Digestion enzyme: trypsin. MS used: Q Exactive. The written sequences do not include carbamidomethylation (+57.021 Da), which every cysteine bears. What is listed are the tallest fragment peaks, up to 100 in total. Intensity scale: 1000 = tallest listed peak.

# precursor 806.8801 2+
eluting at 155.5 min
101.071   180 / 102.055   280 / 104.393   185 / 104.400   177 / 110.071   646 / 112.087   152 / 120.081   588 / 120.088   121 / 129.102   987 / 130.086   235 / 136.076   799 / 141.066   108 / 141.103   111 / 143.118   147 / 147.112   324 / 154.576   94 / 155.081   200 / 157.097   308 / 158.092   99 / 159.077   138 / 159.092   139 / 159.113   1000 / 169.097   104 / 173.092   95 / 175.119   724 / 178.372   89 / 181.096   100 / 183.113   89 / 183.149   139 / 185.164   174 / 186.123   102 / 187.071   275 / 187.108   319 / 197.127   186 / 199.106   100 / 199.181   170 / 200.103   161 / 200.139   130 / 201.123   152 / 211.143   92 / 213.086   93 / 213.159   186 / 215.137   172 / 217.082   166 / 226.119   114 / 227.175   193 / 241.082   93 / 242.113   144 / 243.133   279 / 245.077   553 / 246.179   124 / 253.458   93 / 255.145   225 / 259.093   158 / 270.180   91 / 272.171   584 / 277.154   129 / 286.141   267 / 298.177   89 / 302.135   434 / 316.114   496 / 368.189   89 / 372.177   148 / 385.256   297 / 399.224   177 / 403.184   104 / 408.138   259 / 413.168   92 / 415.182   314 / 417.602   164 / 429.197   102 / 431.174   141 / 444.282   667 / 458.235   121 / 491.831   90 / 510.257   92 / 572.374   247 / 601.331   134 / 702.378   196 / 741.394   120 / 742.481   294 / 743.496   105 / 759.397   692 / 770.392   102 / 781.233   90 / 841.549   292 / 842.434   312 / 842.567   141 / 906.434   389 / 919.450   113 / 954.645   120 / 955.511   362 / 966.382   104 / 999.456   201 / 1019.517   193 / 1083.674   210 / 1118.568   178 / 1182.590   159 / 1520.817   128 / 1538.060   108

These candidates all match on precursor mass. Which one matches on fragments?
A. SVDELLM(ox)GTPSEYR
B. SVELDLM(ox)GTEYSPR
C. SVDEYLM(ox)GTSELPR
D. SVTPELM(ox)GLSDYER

SVDEYLM(ox)GTSELPR, listed as C. The matched b and y ions number 5 for A, 3 for B, 13 for C and 2 for D.

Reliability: high, 99%
Labelled peaks:
immonium E 102.06
immonium R-NH3 112.09
immonium Y 136.08
y1-NH3 158.09
a2 159.11
b2-H2O 169.10
y1 175.12
b2 187.11
y2-NH3 255.15
y2 272.17
b3 302.14
y3 385.26
a4 403.18
int(DEY) 408.14
b4-H2O 413.17
b4 431.17
y9 2+ 510.26
y5 601.33
y6 702.38
y7-H2O 741.39
y7 759.40
y8-CH4SO 842.43
y8 906.43
y9 1019.52
y10 1182.59
Probably co-isolated: VGEEIEIVGIKPTVK, 2+, precursor 805.97. Ions: y1 147.11, b2 157.10, y2 246.18, b3 286.14, b4 415.18, y4 444.28, y5 572.37, y7 742.48, b7 770.39, y8 841.55, y10 1083.67